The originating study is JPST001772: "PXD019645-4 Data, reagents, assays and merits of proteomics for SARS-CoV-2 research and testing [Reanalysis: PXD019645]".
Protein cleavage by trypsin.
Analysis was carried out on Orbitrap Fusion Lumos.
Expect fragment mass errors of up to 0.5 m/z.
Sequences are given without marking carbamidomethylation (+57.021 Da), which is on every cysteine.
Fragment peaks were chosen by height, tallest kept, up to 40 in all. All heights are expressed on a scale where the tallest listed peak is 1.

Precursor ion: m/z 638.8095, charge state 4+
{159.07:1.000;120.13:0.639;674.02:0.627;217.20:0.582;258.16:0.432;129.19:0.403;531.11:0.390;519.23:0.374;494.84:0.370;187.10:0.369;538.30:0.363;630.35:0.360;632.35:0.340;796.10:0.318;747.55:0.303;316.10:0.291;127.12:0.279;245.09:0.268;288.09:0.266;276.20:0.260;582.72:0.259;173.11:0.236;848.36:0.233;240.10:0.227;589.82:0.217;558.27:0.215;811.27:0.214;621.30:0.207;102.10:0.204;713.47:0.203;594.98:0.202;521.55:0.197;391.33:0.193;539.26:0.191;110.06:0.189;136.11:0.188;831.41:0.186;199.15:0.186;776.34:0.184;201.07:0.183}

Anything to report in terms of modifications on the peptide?
No modifications to list.

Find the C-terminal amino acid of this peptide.
Lysine, symbol K.

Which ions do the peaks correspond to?
276.20 (y(2) +EK), 776.34 (y(6)), 494.84 (y(8)++ +PD), 538.30 (y(9)++ +S), 674.02 (y(12)++ +ASL), 747.55 (y(13)++ +F), 796.10 (y(14)++ +P), 531.11 (y(14)+++), 258.16 (b(2) +KE), 632.35 (b(6)), 848.36 (b(8) +SE), 129.19 (y(1)-H2O), 240.10 (b(2)-H2O), 519.23 (y(4) or b(5)), 594.98 (y(10)++ or b(11)-H2O++), 630.35 (b(12)-H2O++ or y(5)-NH3), 831.41 (b(16)++ or b(8)-NH3), 120.13 (immonium F)

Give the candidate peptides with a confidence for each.
KEGFGLSENPFASLSPDEQKDEK
Match probability: 99%
Alternatives: nothing close

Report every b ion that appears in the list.
b2, b6 and b8.